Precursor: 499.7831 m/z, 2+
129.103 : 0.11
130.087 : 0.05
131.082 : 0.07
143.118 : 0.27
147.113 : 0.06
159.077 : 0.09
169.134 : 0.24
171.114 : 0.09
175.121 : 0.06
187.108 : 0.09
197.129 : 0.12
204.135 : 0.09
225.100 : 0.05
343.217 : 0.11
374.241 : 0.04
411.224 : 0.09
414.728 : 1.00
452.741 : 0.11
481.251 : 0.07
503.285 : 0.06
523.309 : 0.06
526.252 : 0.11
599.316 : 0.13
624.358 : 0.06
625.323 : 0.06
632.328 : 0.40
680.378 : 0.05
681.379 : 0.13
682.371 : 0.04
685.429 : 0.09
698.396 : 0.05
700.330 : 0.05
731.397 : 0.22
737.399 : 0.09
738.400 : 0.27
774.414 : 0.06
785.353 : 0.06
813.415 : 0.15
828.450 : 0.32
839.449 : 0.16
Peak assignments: 147.113 -> y1 +K; 204.135 -> y2 +G; 374.241 -> y4 +AV; 503.285 -> y5 +E; 632.328 -> y6 +E; 731.397 -> y7 +V; 828.450 -> y8 +P; 414.728 -> y8(2+); 171.114 -> b2 +AV; 625.323 -> b6; 129.103 -> y1-H2O; 130.087 -> y1-NH3; 187.108 -> y2-NH3; 143.118 -> a2; 169.134 -> internal VP-CO; 197.129 -> internal VP; 526.252 -> internal PVEEA
Hits:
  AVPVEEAVGK (prob. 99%)
Mods: none
Calculated mass: 997.5444 Da
Mass error: +7.2 ppm
Matched intensity: 61%
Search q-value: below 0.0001
From protein: Tungsten formylmethanofuran dehydrogenase family protein/molybdopterin binding protein (DVU_0175, Q72FN8)
Taxon: Nitratidesulfovibrio vulgaris
Precursor neutral mass: 997.552 Da

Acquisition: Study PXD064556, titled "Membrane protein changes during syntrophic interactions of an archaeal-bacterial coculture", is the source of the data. The study's record names Nitratidesulfovibrio vulgaris str. Hildenborough and Methanococcus maripaludis S2. Conditions of this sample: material: whole cells; medium: CCMA medium, anaerobic, 37 °C; time: stationary phase. Protein cleavage by trypsin. These are HCD spectra acquired on Orbitrap Exploris 480.